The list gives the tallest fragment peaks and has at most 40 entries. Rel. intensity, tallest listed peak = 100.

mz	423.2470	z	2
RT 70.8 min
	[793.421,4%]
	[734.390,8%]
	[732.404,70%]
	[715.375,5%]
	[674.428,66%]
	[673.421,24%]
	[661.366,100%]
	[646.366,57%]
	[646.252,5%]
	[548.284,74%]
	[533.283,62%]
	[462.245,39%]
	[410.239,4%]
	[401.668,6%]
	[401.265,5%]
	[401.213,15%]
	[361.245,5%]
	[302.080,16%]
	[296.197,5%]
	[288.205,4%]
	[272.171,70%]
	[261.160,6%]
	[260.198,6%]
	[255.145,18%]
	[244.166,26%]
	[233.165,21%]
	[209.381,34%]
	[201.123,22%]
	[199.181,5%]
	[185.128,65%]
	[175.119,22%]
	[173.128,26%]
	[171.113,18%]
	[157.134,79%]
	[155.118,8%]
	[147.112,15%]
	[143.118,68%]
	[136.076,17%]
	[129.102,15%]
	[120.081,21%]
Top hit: IALFEPR
Posterior probability: 0.99
Modifications: none | Theoretical neutral mass: 844.4807 Da | Precursor mass error: -1.5 ppm | Explained intensity: 50% | Bonds covered: 6 of 6 | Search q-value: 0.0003
Ion assignments: Imm-F = 120.08; a2 = 157.13; y1 = 175.12; b2 = 185.13; int. LF-CO = 233.17; y2-NH3 = 255.15; int. LF = 261.16; y2 = 272.17; y3 = 401.21; y4 = 548.28; y5 = 661.37; y6-NH3 = 715.38; y6 = 732.40

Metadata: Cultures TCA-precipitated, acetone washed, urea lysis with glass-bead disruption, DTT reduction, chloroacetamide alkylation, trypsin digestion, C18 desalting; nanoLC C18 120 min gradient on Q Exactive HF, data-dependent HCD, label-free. Sample details: organism: Liquorilactobacillus hordei; strain: TMW 1.1822; material: whole culture cells; treatment: none (single culture); time: 10 hour; medium: water kefir medium. Proteins were proteolysed with trypsin. MS2 spectra: HCD, acquired on Q Exactive HF.